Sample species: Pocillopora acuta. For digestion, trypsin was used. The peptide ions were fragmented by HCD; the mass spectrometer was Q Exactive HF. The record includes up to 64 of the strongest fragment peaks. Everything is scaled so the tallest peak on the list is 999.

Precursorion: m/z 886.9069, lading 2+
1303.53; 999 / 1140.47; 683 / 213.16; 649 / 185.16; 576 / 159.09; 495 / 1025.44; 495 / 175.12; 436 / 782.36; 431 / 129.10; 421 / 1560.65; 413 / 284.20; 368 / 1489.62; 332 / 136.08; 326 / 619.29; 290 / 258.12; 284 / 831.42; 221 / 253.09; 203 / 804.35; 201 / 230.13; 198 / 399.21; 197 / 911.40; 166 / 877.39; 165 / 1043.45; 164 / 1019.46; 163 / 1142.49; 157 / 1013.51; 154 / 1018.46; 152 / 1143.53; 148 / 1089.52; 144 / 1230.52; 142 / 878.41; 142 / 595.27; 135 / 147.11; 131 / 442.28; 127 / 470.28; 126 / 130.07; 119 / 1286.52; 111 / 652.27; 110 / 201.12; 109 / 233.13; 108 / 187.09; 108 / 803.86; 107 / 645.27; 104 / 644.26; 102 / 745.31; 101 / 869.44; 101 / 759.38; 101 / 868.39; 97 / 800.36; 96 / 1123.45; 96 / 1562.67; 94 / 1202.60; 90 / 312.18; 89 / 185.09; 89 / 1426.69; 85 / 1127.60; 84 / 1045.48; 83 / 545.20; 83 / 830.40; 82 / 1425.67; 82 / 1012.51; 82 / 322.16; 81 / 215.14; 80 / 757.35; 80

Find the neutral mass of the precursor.
By the relation M = (m/z − 1.00728) × 2, M is 1771.799 Da.

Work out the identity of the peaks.
175.12 (y1 +R), 312.18 (y2 +H), 399.21 (y3 +S), 619.29 (y5 +GY), 782.36 (y6 +Y), 911.40 (y7 +E), 1025.44 (y8 +N), 1140.47 (y9 +D), 1303.53 (y10 +Y), 652.27 (y10²⁺), 1489.62 (y11 +W), 745.31 (y11²⁺), 1560.65 (y12 +A), 213.16 (b2 +IV), 284.20 (b3 +A), 470.28 (b4 +W), 1123.45 (y9-NH3), 185.16 (a2), 442.28 (a4), 230.13 (internal AW-CO), 258.12 (internal AW), 136.08 (Y immonium), 159.09 (W immonium)

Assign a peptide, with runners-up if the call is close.
IVAWYDNEYGYSHR, firm, 99%